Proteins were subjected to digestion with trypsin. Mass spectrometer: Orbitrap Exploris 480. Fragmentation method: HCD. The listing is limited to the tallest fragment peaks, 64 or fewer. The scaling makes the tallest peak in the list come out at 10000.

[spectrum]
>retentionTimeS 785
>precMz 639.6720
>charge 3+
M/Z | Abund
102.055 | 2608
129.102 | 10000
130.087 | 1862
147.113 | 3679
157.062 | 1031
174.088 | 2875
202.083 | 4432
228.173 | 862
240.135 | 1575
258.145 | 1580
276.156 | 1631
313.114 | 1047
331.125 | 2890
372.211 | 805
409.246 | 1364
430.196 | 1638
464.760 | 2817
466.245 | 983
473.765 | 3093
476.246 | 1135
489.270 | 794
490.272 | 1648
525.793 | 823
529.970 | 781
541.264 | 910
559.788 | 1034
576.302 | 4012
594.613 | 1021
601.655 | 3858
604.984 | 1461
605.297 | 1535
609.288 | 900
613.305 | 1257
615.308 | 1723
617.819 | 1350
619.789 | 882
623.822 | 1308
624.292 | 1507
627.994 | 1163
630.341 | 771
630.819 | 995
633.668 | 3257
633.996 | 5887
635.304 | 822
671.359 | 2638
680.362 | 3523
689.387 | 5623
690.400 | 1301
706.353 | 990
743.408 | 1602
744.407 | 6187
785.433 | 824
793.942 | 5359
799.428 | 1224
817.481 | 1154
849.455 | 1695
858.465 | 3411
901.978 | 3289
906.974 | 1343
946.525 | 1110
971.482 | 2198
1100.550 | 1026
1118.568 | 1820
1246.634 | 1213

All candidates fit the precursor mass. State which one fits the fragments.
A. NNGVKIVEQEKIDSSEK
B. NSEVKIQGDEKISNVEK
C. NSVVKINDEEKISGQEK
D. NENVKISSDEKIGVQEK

Answer: B (NSEVKIQGDEKISNVEK).

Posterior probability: 99%
Matched peaks: 102.055: immonium E, 129.102: y1-H2O, 130.087: y1-NH3, 147.113: y1, 174.088: a2, 202.083: b2, 228.173: internal VK, 258.145: y2-H2O, 276.156: y2, 313.114: b3-H2O, 331.125: b3, 409.246: y7(2+), 430.196: b4, 464.760: y8-H2O(2+), 473.765: y8(2+), 489.270: y4, 541.264: b5-NH3, 559.788: y10(2+), 576.302: y5, 601.655: y16(3+), 615.308: y11-NH3(2+), 623.822: y11(2+), 633.668: precursor-H2O(3+), 633.996: precursor-NH3(3+), 680.362: y12(2+), 689.387: y6, 706.353: b13-NH3(2+), 744.407: y13(2+), 785.433: y14-NH3(2+), 793.942: y14(2+), 799.428: b7, 817.481: y7, 849.455: y15-H2O(2+), 858.465: y15(2+), 901.978: y16(2+), 946.525: y8, 971.482: b9, 1100.550: y10-H2O, 1118.568: y10, 1246.634: y11